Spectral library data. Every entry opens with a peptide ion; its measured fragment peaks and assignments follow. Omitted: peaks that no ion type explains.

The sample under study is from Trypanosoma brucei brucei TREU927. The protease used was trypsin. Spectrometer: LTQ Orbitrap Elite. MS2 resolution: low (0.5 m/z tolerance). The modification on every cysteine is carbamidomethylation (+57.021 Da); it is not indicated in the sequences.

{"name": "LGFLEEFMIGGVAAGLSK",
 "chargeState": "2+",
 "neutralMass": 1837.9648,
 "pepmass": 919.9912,
 "MZ": [404.27,475.34,546.43,547.40,560.39,645.44,671.34,689.21,702.47,703.49,759.46,760.46,808.54,818.49,836.56,854.54,872.54,873.56,949.43,967.45,968.44,1003.68,1004.60,1062.72,1080.55,1081.65,1119.71,1137.55,1138.71,1150.68,1151.73,1194.66,1195.63,1279.76,1280.70,1293.69,1364.75,1365.79,1408.80,1409.86,1435.79,1492.75,1605.78],
 "rel": [13,9,18,4,6,11,4,10,50,7,100,28,3,4,12,4,27,19,8,27,8,32,5,4,35,16,4,17,8,22,6,5,3,15,5,15,10,7,9,6,6,4,5],
 "ion": ["y_4","y_5","y_6","y_6 iso1","b_5","y_7","b_6-H2O","b_6","y_8","y_8 iso1","y_9","y_9 iso1","a_7","b_7-H2O","b_7","y_10-H2O","y_10","y_10 iso1","b_8-H2O","b_8","b_8 iso1","y_11","y_11 iso1","b_9-H2O","b_9","b_9 iso1","b_10-H2O","b_10","b_10 iso1","y_12","y_12 iso1","b_11","b_11 iso1","y_13","y_13 iso1","b_12","b_13","b_13 iso1","y_14","y_14 iso1","b_14","b_15","b_16"]}
Conf.: secure

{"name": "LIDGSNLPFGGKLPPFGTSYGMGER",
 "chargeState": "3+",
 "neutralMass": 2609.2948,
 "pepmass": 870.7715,
 "MZ": [582.46,650.02,657.16,712.33,713.37,714.44,799.40,810.54,827.73,949.77,957.50,1006.31,1063.47,1086.62,1106.76,1135.36,1192.86,1201.68,1202.69,1298.75,1299.65,1312.89,1313.81],
 "rel": [4,45,2,3,13,4,4,2,11,100,9,9,11,3,6,7,50,7,2,8,6,12,7],
 "ion": ["b_6-H2O","y_12^2","b_13^2","y_6","b_7","b_7 iso1","y_7","b_8","y_16^2 or b_16^2","y_18^2","y_9 or b_9","y_19^2","y_20^2","y_10-H2O","y_21^2","y_22^2","y_23^2","y_11","y_11 iso1","y_12","y_12 iso1","b_13","b_13 iso1"]}
Conf.: secure

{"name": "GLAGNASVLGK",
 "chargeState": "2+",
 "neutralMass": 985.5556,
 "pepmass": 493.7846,
 "MZ": [143.11,171.09,204.10,242.16,299.14,317.21,396.23,408.91,413.28,416.36,465.32,484.64,503.43,574.47,575.35,652.51,653.35,688.44,689.39,745.50,746.52,765.45,766.46,767.47,783.51,784.46,816.55,817.40],
 "rel": [19,36,28,16,9,26,20,100,6,9,7,50,27,33,5,10,14,24,5,59,17,9,15,8,20,6,80,29],
 "ion": ["a_2","b_2","y_2","b_3","b_4","y_3","b_5-NH3","y_9^2","b_5","y_4","y_10^2","p-H2O^2","y_5","y_6","y_6 iso1","b_8-H2O","b_8-NH3","y_7","y_7 iso1","y_8","y_8 iso1","b_9-H2O","b_9-NH3","b_9-NH3 iso1","b_9","b_9 iso1","y_9","y_9 iso1"]}
Conf.: secure

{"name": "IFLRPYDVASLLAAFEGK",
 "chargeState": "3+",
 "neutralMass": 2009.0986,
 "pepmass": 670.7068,
 "MZ": [204.16,261.21,315.23,333.12,480.29,538.14,551.31,552.27,572.84,582.03,599.45,622.36,623.36,629.64,638.36,695.10,730.58,735.53,736.49,757.10,766.02,839.89,848.59,875.97,904.30,935.60,936.51,1075.76,1144.75,1275.82],
 "rel": [4,6,10,6,48,13,54,11,29,18,4,100,18,97,36,50,73,88,17,7,47,30,11,7,32,8,4,5,9,5],
 "ion": ["y_2","b_2","y_3-H2O","y_3","y_4","b_9^2","y_5","y_5 iso1","b_10-H2O^2","b_10^2","a_5","y_6","y_6 iso1","b_11-H2O^2","b_11^2","b_12^2","b_13^2","y_7","y_7 iso1","b_14-H2O^2","b_14^2","b_15^2","y_8","y_16^2","b_16^2","y_9","y_9 iso1","b_9","b_10-H2O","b_11"]}
Conf.: secure

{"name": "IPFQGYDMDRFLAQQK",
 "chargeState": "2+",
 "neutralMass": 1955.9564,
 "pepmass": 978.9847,
 "MZ": [340.22,385.26,386.18,474.35,800.67,821.42,822.40,841.96,874.15,890.57,891.65,922.71,1067.50,1068.52,1136.64,1137.65,1251.71,1252.73,1370.77,1371.67,1454.78,1471.75,1483.86,1484.84,1554.83,1555.78,1682.86,1683.92,1746.94,1747.92],
 "rel": [8,6,8,15,18,24,10,10,36,38,21,100,24,10,32,20,9,7,6,6,7,10,16,14,16,15,12,9,7,8],
 "ion": ["b_3-H2O","y_3-H2O","y_3-NH3","y_4","y_13^2","b_7","b_7 iso1","b_14^2","y_14^2","y_7","y_7 iso1","y_15^2","b_9","b_9 iso1","y_9","y_9 iso1","y_10","y_10 iso1","b_11","b_11 iso1","y_12-NH3","y_12","b_12","b_12 iso1","b_13","b_13 iso1","b_14","b_14 iso1","y_14","y_14 iso1"]}
Conf.: secure